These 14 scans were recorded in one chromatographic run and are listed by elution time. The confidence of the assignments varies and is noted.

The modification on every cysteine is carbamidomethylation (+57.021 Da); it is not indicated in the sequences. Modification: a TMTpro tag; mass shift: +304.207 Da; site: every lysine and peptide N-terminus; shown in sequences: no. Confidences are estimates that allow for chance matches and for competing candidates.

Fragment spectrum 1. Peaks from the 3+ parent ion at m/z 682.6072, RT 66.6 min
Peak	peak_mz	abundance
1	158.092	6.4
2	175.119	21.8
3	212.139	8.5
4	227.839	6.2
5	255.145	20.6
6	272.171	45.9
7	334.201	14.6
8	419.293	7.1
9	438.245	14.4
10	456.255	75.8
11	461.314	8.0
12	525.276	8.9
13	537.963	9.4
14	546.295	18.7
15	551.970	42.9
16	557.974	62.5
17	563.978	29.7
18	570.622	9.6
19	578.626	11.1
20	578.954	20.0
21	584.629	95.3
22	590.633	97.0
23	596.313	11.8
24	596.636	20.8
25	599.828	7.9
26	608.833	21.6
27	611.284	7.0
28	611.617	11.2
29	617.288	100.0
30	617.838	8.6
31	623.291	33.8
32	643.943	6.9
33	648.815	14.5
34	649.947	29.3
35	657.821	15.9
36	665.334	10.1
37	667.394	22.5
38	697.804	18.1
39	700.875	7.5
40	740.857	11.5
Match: RHS(+79.97)PS(+79.97)RS(+79.97)AS(+79.97)PSPR
Match confidence: more likely than not, 65%
Other candidates: RHS(+79.97)PS(+79.97)RS(+79.97)ASPS(+79.97)PR (less likely, 30%)
The peaks do not settle the modification site.
Observed mass: 2044.800 Da
Annotation for the first candidate: 158.09: y1-NH3, 175.12: y1, 255.15: y2-NH3, 272.17: y2, 334.20: b3-H3PO4++, 438.25: y4-H2O, 456.26: y4, 461.31: b1, 525.28: y5-H3PO4, 596.31: y6-H3PO4, 649.95: p-H3PO4+++, 667.39: b3-H3PO4

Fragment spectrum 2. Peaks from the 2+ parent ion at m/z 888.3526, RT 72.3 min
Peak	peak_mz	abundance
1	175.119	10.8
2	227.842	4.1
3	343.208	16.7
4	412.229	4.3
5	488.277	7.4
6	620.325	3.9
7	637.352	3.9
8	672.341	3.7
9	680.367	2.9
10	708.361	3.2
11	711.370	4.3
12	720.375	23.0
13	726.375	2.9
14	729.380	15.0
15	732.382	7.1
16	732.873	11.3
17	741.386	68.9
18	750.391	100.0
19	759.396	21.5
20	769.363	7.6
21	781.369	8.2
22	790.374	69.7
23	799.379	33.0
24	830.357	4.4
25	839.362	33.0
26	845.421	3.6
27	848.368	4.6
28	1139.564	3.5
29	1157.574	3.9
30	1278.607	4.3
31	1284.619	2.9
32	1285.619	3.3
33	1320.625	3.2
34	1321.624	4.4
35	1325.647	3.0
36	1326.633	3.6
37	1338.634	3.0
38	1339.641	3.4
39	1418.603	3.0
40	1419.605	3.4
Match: GGS(+79.97)GYHS(+79.97)RS(+79.97)PAR
Match confidence: more likely than not, 75%
Observed mass: 1774.691 Da
Annotation: 175.12: y1, 343.21: y3, 412.23: y4-H3PO4, 488.28: b3-H3PO4, 708.36: b5-H3PO4, 839.36: p-H3PO4++, 845.42: b6-H3PO4

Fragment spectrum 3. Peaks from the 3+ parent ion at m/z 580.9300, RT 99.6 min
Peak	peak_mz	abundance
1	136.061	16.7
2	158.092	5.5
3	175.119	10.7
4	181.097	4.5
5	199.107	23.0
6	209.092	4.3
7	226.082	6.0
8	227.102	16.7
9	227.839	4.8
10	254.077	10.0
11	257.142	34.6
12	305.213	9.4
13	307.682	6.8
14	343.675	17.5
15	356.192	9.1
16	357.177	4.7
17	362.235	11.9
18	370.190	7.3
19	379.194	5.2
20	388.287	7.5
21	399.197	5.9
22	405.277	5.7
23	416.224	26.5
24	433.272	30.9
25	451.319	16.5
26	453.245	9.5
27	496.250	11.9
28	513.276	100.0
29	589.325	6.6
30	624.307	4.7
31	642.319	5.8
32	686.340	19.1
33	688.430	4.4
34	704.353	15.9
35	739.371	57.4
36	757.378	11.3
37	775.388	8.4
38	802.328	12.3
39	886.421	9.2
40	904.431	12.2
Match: GAS(+79.97)SDAEPEPPSGR
Match confidence: about even, 60%
Other candidates: GASS(+79.97)DAEPEPPSGR (about even, 40%)
The peaks do not settle the modification site.
Observed mass: 1739.768 Da
Annotation for the first candidate: 158.09: y1-NH3, 175.12: y1, 199.11: int EP-CO, 209.09: int EP-H2O, 227.10: int EP, 257.14: y5++, 305.21: tag ion, 362.24: b1, 370.19: y7++, 399.20: y4-NH3, 405.28: a2, 416.22: y4, 433.27: b2, 496.25: y5-NH3, 513.28: y5, 589.33: b4-H3PO4, 624.31: y6-H2O, 642.32: y6, 704.35: b5-H3PO4, 739.37: y7, 775.39: b6-H3PO4, 802.33: b5, 904.43: b7-H3PO4

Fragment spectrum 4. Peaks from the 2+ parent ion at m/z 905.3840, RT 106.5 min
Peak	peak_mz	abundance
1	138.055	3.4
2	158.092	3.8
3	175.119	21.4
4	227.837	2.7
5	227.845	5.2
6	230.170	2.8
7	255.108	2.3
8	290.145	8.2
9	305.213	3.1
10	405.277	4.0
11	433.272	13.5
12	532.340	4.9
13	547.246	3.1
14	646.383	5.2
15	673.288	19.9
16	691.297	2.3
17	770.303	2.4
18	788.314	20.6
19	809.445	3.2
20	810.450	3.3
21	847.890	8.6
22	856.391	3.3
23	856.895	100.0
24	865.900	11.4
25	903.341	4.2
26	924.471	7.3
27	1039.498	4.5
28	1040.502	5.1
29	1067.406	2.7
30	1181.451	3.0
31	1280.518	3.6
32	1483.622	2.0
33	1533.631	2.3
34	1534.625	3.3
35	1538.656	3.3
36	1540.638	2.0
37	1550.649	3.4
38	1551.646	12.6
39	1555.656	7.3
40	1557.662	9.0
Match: QVNY(+79.97)N(+0.98)DGSQEDR
Match confidence: about even, 60%
Other candidates: QVNYNDGS(+79.97)QEDR via the M+1 peak (less likely, 10%)
Observed mass: 1808.753 Da
Annotation for the first candidate: 158.09: y1-NH3, 175.12: y1, 290.15: y2, 305.21: tag ion, 405.28: a1, 433.27: b1, 532.34: b2, 547.25: y4, 646.38: b3, 673.29: y6-H2O, 691.30: y6, 788.31: y7-H2O, 856.39: p-H3PO4++, 903.34: y8-H2O

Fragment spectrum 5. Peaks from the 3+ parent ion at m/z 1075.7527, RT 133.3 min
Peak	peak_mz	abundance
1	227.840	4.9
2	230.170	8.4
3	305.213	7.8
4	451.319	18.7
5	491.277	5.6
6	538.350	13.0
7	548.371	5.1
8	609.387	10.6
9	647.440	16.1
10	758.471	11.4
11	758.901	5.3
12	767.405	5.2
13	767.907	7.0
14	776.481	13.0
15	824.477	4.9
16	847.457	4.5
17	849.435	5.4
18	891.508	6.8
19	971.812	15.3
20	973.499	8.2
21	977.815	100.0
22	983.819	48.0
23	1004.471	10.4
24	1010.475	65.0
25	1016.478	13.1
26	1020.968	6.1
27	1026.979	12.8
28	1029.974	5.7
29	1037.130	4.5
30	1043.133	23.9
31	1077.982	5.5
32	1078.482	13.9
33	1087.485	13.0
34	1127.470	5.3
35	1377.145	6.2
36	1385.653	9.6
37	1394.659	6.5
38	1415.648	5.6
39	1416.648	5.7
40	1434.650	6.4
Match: unassigned
Observed mass: 3224.236 Da

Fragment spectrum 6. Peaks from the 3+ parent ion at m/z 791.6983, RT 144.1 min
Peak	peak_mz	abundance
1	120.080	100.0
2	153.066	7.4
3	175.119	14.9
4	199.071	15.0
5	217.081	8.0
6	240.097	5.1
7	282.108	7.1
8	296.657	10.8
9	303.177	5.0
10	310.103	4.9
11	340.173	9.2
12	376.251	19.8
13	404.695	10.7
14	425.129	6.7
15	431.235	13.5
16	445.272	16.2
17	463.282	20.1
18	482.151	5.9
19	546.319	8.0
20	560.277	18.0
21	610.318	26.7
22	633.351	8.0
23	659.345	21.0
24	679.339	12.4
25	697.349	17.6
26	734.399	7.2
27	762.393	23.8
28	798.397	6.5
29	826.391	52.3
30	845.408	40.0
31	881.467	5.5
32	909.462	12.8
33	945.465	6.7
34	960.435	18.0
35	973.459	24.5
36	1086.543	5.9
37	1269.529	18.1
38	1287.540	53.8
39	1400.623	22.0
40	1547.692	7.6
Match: ASM(+15.99)SEFLES(-18.01)EDGEVEQQR
Match confidence: more likely than not, 65%
Other candidates: ASM(+15.99)SEFLESE(-18.01)DGEVEQQR (less likely, 10%); ASM(+15.99)SEFLE(-18.01)SEDGEVEQQR (less likely, 10%)
The peaks do not settle the modification site.
Observed mass: 2372.073 Da
Annotation for the first candidate: 120.08: imm(F), 175.12: y1, 199.07: int ES(-18.01), 217.08: int SE, 303.18: y2, 376.25: b1, 431.24: y3, 445.27: b2-H2O, 463.28: b2, 546.32: b3-CH4SO, 560.28: y4, 610.32: b3, 633.35: b4-CH4SO, 659.35: y5, 679.34: b4-H2O, 697.35: b4, 762.39: b5-CH4SO, 798.40: a5, 826.39: b5, 845.41: y7, 909.46: b6-CH4SO, 945.47: a6, 960.44: y8, 973.46: b6, 1086.54: b7, 1269.53: y11-H2O, 1287.54: y11, 1400.62: y12, 1547.69: y13

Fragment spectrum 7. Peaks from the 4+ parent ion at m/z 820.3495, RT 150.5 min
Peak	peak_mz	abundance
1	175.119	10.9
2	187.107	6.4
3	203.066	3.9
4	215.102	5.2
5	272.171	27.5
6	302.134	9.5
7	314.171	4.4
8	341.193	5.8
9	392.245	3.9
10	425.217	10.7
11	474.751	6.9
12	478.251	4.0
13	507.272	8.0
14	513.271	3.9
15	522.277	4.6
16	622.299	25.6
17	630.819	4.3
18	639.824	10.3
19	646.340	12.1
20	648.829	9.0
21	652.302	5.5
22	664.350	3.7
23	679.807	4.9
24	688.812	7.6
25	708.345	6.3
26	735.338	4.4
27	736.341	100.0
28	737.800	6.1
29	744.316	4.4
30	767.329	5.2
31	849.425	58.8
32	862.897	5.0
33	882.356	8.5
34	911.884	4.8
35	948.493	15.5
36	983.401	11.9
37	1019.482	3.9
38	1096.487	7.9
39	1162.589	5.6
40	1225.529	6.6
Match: SDDNLVVDVSNEDPSS(+79.97)PRGS(+79.97)PAHS(+79.97)PR
Match confidence: about even, 40%
Other candidates: SDDNLVVDVSNEDPS(+79.97)S(+79.97)PRGSPAHS(+79.97)PR (about even, 40%); SDDNLVVDVSNEDPS(+79.97)SPRGS(+79.97)PAHS(+79.97)PR (less likely, 10%)
The peaks do not settle the modification site.
Observed mass: 3277.369 Da
Annotation for the first candidate: 175.12: y1, 187.11: int VS, 215.10: int VD, 272.17: y2, 302.13: int DVS, 314.17: int VVD, 341.19: y3-H3PO4, 392.25: b1, 478.25: y4-H3PO4, 507.27: b2, 622.30: b3, 646.34: y6-H3PO4, 708.35: a4, 736.34: b4, 737.80: y13-H3PO4++, 744.32: y6, 849.43: b5, 948.49: b6, 1162.59: b8

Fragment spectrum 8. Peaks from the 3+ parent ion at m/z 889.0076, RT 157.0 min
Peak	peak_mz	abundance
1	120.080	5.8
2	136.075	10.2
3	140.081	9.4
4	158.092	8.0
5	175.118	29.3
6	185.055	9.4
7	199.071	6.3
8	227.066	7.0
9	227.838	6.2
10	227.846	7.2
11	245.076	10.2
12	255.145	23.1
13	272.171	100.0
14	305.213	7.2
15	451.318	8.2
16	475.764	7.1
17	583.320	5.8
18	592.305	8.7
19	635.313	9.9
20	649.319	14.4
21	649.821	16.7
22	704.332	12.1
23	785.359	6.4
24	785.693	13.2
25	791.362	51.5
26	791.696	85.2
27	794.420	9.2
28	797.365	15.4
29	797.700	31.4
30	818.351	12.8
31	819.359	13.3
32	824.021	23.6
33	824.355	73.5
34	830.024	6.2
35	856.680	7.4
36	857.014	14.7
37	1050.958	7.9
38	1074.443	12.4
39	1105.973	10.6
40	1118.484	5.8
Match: LSSSDRYS(+79.97)DAS(+79.97)DDS(+79.97)FSEPR
Match confidence: more likely than not, 80%
Observed mass: 2664.001 Da
Annotation: 120.08: imm(F), 136.08: imm(Y), 158.09: y1-NH3, 175.12: y1, 255.15: y2-NH3, 272.17: y2, 305.21: tag ion, 475.76: b6++, 635.31: y5, 649.32: b9-H3PO4++, 649.82: b9-H3PO4++ M+1, 704.33: y6-H3PO4, 794.42: b5, 819.36: y7-H3PO4

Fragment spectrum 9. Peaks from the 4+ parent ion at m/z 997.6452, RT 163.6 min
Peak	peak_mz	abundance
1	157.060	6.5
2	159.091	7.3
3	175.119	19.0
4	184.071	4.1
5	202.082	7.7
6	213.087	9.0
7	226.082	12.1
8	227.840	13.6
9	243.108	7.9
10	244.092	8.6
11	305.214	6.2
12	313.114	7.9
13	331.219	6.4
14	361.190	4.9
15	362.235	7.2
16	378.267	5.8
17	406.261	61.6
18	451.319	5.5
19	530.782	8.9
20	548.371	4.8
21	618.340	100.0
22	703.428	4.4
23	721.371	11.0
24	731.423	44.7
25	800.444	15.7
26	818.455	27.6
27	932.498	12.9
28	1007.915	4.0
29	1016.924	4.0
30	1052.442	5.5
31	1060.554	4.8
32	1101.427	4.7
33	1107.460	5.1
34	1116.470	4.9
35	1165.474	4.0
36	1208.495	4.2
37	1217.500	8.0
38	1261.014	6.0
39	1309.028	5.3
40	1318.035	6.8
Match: TPDLSNQNS(+79.97)SDQANEEWETAS(+79.97)ES(+79.97)SDFNERR
Match confidence: less likely, 5%
Other candidates: TPDLSNQNS(+79.97)S(+79.97)DQANEEWETASES(+79.97)SDFNERR (less likely, 5%); TPDLSNQNS(+79.97)S(+79.97)DQANEEWETAS(+79.97)ESSDFNERR (less likely, 5%); TPDLSNQNS(+79.97)SDQANEEWETAS(+79.97)ESS(+79.97)DFNERR (less likely, 5%)
The peaks do not settle the modification site.
Observed mass: 3986.552 Da
Annotation for the first candidate: 159.09: imm(W), 175.12: y1, 184.07: int SN-H2O, 202.08: int SN, 213.09: int PD, 243.11: int NQ, 244.09: int DQ, 305.21: tag ion, 331.22: y2, 361.19: y5++, 378.27: a1, 406.26: b1, 618.34: b3, 703.43: a4, 721.37: y5, 731.42: b4, 800.44: b5-H2O, 818.46: b5, 932.50: b6, 1060.55: b7

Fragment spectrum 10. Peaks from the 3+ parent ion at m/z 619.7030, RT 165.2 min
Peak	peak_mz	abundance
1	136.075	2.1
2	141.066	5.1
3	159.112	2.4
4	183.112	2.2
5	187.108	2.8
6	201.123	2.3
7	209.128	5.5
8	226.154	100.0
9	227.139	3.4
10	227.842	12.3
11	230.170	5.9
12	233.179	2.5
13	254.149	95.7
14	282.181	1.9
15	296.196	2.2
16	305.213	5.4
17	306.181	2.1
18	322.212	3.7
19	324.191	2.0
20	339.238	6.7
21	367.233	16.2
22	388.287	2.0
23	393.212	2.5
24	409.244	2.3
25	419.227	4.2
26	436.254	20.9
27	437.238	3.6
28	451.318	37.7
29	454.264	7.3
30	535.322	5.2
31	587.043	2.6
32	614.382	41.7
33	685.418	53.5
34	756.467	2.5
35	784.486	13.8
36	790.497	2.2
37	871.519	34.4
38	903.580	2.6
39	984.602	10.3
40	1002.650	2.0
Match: LLASTLVHS(+79.97)VK via the M+1 peak
Match confidence: almost certain, 99%
Modifications: phosphorylation on S9
Calculated mass: 1855.0829 Da
Observed mass: 1856.087 Da (M+1 peak)
Annotation: 305.21: tag ion, 451.32: y1, 614.38: y9-H3PO4++, 756.47: y4-H3PO4, 790.50: b5, 903.58: b6, 1002.65: b7

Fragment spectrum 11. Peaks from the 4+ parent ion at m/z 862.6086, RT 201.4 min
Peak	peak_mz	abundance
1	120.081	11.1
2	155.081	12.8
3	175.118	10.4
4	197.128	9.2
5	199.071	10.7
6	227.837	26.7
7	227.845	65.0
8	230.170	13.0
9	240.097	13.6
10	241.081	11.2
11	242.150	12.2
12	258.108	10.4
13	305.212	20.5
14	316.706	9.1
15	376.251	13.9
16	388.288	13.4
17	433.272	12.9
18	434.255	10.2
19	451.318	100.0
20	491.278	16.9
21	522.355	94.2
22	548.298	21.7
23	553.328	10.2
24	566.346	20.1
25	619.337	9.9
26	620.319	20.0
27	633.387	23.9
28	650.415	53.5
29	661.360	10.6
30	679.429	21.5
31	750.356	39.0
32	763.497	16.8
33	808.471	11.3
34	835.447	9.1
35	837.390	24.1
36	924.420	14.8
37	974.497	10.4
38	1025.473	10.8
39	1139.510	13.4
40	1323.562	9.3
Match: QDSDSSTNS(+79.97)DLS(+79.97)DLS(+79.97)DSEEQLQAK
Match confidence: less likely, 30%
Other candidates: QDSDSSTNS(+79.97)DLS(+79.97)DLSDS(+79.97)EEQLQAK (less likely, 25%); QDSDSSTNS(+79.97)DLSDLS(+79.97)DS(+79.97)EEQLQAK (less likely, 20%); QDSDSSTNSDLS(+79.97)DLS(+79.97)DS(+79.97)EEQLQAK (less likely, 20%)
The peaks do not settle the modification site.
Observed mass: 3446.405 Da
Annotation for the first candidate: 240.10: int EQ-H2O, 242.15: int QL, 258.11: int EQ, 305.21: tag ion, 433.27: b1, 451.32: y1, 522.36: y2, 548.30: b2, 633.39: y3-NH3, 650.42: y3, 750.36: b4, 763.50: y4, 837.39: b5, 924.42: b6, 1025.47: b7, 1139.51: b8, 1323.56: b10-H3PO4

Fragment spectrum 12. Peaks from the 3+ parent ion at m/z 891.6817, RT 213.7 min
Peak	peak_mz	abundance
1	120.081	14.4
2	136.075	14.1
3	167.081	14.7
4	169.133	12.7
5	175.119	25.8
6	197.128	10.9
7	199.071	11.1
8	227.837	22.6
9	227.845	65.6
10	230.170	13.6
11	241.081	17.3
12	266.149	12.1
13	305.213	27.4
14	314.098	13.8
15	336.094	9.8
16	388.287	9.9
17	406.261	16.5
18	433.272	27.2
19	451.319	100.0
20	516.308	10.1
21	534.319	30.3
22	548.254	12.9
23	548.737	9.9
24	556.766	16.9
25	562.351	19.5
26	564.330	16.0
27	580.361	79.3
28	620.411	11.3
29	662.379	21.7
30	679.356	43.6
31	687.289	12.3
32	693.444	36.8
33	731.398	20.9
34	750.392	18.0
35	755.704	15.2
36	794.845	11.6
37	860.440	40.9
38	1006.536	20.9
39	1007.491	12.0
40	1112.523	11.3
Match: QTQS(+79.97)ES(+79.97)S(+79.97)NYDS(+79.97)ELEK
Match confidence: about even, 60%
Other candidates: QTQS(+79.97)ESS(+79.97)NY(+79.97)DS(+79.97)ELEK (less likely, 15%); QTQS(+79.97)ES(+79.97)SNY(+79.97)DS(+79.97)ELEK (less likely, 15%)
The peaks do not settle the modification site.
Observed mass: 2672.023 Da
Annotation for the first candidate: 136.08: imm(Y), 305.21: tag ion, 433.27: b1, 451.32: y1, 516.31: b2-H2O, 534.32: b2, 562.35: y2-H2O, 580.36: y2, 662.38: b3, 693.44: y3, 731.40: b4-H3PO4, 860.44: b5-H3PO4, 1006.54: y6-H3PO4

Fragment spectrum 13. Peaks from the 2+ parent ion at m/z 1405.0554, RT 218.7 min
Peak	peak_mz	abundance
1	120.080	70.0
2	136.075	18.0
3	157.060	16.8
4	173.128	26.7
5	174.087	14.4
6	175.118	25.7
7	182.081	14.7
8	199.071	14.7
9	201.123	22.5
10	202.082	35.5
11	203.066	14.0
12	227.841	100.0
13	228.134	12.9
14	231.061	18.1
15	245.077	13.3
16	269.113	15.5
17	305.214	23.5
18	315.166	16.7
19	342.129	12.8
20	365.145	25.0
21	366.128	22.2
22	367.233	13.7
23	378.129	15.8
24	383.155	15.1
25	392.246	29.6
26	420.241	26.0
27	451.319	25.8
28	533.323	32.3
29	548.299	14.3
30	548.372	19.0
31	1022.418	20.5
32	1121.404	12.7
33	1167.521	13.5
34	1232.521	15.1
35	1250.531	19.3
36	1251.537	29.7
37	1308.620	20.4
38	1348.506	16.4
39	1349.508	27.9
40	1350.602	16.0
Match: SSS(+79.97)EDDDLDVESDFDDASINSY
Match confidence: about even, 55%
Other candidates: SS(+79.97)SEDDDLDVESDFDDASINSY (less likely, 35%)
The peaks do not settle the modification site.
Observed mass: 2808.096 Da
Annotation for the first candidate: 120.08: imm(F), 136.08: imm(Y), 182.08: y1, 269.11: y2, 305.21: tag ion, 315.17: int SIN, 365.15: y3-H2O, 366.13: y3-NH3, 378.13: int DFD, 383.16: y3, 392.25: b1, 548.30: b3-H3PO4, 1022.42: b7-H3PO4, 1250.53: b9-H3PO4, 1251.54: b9-H3PO4 M+1, 1348.51: b9

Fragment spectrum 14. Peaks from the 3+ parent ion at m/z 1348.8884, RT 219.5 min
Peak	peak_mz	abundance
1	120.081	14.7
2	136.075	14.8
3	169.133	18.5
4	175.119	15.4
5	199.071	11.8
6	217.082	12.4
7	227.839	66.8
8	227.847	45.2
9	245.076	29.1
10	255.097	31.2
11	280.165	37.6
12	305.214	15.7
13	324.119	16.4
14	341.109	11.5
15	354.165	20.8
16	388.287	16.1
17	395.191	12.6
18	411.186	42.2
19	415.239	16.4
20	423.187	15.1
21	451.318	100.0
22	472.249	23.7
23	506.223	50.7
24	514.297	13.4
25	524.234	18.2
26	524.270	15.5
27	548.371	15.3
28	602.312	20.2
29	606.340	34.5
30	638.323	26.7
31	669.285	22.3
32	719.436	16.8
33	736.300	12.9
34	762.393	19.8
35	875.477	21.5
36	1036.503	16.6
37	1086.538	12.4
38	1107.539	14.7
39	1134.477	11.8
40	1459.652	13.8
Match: TAESS(+79.97)LLEDEIAQGEELDS(+79.97)LDGGDEIENNENDE via the M+1 peak
Match confidence: less likely, 35%
Other candidates: TAES(+79.97)SLLEDEIAQGEELDS(+79.97)LDGGDEIENNENDE via the M+1 peak (less likely, 25%)
The peaks do not settle the modification site.
Observed mass: 4043.643 Da (M+1 peak)
Annotation for the first candidate: 245.08: y2-H2O, 305.21: tag ion, 606.34: b3, 762.39: b5-H3PO4, 875.48: b6-H3PO4, 1086.54: b7, 1459.65: b10

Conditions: This one is from Homo sapiens. The sample: method: TMTpro 18-plex, Orbitrap HCD MS2. Cleavage enzyme: trypsin. Fragment ions were generated by HCD.